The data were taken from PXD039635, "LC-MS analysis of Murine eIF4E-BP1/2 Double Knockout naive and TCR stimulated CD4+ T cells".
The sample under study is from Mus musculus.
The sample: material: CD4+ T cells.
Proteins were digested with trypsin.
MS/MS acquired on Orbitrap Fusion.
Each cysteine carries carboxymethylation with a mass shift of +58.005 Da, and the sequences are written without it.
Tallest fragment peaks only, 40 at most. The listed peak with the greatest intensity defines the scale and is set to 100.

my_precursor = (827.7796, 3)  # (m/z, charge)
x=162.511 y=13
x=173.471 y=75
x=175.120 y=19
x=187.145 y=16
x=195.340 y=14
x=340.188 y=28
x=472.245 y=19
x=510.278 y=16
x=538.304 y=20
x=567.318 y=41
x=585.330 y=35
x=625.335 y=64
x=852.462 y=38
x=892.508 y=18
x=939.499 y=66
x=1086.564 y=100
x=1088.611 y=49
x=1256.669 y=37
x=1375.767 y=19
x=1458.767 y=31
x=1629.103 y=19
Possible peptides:
1. LTEAGIPLEVTTGIFSNISSIYR (confidence 90%)
Elemental formula: C112H181N27O36
Calculated mass: 2480.3163 Da
Precursor error: +0.3 ppm
Bonds covered: 10 of 22
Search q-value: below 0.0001
From protein: FYVE, RhoGEF and PH domain-containing protein 3 (Fgd3, O88842)
Residues: 183-205
Species: Mus musculus
Fragment matches:
m/z 175.120: y1
m/z 187.145: a2
m/z 340.188: int(PLE)
m/z 472.245: b5
m/z 538.304: y4
m/z 567.318: b6-H2O
m/z 585.330: b6
m/z 625.335: y5
m/z 852.462: y7
m/z 939.499: y8
m/z 1086.564: y9
m/z 1256.669: y11
m/z 1458.767: y13